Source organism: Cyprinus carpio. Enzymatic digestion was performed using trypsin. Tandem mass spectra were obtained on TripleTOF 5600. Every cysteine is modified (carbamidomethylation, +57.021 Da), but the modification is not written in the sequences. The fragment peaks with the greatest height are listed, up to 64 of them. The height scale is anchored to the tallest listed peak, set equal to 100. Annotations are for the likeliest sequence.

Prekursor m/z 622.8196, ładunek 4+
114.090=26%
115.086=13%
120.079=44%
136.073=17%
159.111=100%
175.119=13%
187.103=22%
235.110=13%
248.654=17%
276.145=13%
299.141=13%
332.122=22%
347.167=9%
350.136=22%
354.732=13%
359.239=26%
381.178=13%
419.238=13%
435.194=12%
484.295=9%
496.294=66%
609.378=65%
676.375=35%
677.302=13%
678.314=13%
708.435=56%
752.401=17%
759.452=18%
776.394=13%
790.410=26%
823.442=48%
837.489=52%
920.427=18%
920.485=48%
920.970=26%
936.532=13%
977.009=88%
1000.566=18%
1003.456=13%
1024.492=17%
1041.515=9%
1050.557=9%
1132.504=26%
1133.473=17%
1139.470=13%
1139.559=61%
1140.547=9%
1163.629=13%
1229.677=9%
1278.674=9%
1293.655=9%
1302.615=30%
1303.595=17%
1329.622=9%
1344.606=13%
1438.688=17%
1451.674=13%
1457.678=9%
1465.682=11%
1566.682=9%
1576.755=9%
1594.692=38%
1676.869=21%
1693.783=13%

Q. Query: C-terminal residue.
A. It is arginine (R).

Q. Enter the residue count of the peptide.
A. Its length is 20 residues.

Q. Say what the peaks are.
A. {"y1+ +R": 175.119, "y3+ +AL": 359.239, "y4+ +H": 496.294, "y4++": 248.654, "y5+ +L": 609.378, "y6++ +V": 354.732, "y7+ +E": 837.489, "y8+ +Y": 1000.566, "y9+ +Y": 1163.629, "y13+": 1676.869, "y14++ +Y": 920.485, "y15++ +L": 977.009, "y16++ +F": 1050.557, "a2+": 159.111, "int. SF": 235.110, "int. DSF-H2O": 332.122, "int. DSF": 350.136, "imm(F)": 120.079, "imm(Y)": 136.073}

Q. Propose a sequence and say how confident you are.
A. SVDSFLYLREDYYEVLHALR (confident)

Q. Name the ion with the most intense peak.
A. m/z 159.111 = a2+; the first 2 residues (SV), charge 1+, minus CO.

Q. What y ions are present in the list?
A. y1, y3, y4, y5, y6, y7, y8, y9, y13, y14, y15 and y16.